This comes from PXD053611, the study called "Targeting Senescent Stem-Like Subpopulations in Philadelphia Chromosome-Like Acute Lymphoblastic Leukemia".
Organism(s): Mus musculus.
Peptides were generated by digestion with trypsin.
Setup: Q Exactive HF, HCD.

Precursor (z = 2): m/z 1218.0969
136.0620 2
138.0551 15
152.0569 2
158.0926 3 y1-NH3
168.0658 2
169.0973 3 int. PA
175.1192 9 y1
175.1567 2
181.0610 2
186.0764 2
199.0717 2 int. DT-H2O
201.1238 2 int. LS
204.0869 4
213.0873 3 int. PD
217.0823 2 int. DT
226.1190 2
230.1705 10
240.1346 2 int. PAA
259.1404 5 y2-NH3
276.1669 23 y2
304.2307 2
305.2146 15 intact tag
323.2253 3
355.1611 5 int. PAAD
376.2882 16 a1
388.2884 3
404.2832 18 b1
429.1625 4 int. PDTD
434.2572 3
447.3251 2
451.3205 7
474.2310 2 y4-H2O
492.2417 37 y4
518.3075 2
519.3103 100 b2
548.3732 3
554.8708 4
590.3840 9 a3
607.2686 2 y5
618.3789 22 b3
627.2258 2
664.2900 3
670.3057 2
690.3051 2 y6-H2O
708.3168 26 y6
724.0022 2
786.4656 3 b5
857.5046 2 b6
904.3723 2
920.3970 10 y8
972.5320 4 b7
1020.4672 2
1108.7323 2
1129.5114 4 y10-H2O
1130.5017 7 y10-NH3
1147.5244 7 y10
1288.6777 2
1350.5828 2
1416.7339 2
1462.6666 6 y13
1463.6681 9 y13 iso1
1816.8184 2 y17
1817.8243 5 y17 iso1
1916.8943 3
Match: (tmtpro)-VDVPAADLSDQVPDTDSETR isolated at M+1
Estimated probability: 50%
Close rivals: another sequence or form - 50%